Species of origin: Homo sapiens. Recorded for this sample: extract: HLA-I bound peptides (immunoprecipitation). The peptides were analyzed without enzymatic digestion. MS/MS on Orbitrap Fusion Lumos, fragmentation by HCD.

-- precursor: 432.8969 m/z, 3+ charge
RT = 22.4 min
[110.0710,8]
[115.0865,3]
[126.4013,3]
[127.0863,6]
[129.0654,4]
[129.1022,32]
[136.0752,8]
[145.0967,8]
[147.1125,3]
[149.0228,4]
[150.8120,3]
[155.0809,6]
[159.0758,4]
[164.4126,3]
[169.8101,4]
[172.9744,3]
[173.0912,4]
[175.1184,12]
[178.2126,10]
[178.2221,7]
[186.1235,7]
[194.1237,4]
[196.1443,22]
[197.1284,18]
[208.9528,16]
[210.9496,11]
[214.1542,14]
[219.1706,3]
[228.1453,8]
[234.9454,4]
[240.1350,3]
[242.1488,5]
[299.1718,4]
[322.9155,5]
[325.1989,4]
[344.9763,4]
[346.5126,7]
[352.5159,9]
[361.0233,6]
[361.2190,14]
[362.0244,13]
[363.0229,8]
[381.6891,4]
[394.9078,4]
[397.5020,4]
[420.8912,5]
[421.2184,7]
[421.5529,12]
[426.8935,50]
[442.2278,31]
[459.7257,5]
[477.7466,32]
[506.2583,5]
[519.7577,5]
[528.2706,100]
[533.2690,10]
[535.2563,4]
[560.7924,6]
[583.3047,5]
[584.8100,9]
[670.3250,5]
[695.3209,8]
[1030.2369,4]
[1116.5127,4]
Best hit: QITAGRHGDSVR
Certainty: 99%
Next best: none
Modifications: none | Mass error: -0.4 ppm | Protein's organism: Homo sapiens | Neutral mass: 1295.669 Da | Order not shown by the fragments: G5-R6, G8-D9, S10-V11
Marked peaks: Imm-H at 110.0710; AG internal at 129.0654; TA-CO internal at 145.0967; TA-H2O internal at 155.0809; TA internal at 173.0912; y1 at 175.1184; a2 at 214.1542; b2 at 242.1488; y10(3+) at 352.5159; y3 at 361.2190; prec-H2O(3+) at 426.8935; y8(2+) at 442.2278; b9-H2O(2+) at 459.7257; y9(2+) at 477.7466; y10-NH3(2+) at 519.7577; y10(2+) at 528.2706; y5 at 533.2690; y11(2+) at 584.8100; y6 at 670.3250